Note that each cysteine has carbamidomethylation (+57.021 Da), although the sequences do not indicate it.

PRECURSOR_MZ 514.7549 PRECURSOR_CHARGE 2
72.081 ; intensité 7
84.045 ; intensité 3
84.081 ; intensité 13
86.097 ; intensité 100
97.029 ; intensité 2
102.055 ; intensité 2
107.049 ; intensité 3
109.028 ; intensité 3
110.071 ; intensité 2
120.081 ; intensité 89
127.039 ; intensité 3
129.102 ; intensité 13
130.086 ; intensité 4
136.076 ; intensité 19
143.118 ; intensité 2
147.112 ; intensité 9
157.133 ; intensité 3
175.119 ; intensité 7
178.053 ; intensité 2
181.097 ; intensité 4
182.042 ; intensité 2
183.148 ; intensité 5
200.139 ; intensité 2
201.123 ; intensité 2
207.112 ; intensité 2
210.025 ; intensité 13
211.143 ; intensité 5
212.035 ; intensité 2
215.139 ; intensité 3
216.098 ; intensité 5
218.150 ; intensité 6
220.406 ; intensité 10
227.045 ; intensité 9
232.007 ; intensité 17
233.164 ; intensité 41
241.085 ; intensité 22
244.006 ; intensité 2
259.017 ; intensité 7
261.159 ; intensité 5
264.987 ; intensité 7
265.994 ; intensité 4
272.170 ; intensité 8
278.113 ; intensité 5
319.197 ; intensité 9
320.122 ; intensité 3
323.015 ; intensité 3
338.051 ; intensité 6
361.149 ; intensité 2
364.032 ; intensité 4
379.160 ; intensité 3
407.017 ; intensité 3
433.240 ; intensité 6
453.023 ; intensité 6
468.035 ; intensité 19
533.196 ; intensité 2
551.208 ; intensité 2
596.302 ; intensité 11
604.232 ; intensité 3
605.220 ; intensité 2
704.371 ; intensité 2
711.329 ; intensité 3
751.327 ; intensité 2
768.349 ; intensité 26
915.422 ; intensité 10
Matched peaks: 84.081 (imm. K-NH3) | 86.097 (imm. L/I) | 120.081 (imm. F) | 129.102 (y_1-H2O) | 130.086 (y_1-NH3) | 136.076 (imm. Y) | 147.112 (y_1) | 200.139 (y_2-H2O) | 201.123 (y_2-NH3) | 216.098 (int NT) | 218.150 (y_2) | 233.164 (a_2) | 261.159 (b_2) | 278.113 (int YN) | 319.197 (y_3) | 320.122 (int FGD) | 361.149 (int YNT-H2O) | 379.160 (int YNT) | 433.240 (y_4) | 596.302 (y_5) | 711.329 (y_6) | 751.327 (y_7-NH3) | 768.349 (y_7) | 915.422 (y_8)
Assignment: LFGDYNTAK [confident, 99%]
Modifications: none; Calculated monoisotopic mass: 1027.4975 Da; Matched intensity: 64%; Cleavages seen: 8 of 8; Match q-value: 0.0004; Species: Plasmodium falciparum; Neutral mass: 1027.495 Da; Order not shown by the fragments: none

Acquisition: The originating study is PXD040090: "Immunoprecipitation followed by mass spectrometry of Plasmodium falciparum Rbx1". The sample comes from Plasmodium falciparum 3D7. Sample conditions: treatment: Myc-Trap immunoprecipitation; extract: anti-Myc immunoprecipitate eluate. Peptides were generated by digestion with trypsin. Instrument = Q Exactive HF; fragmentation = HCD.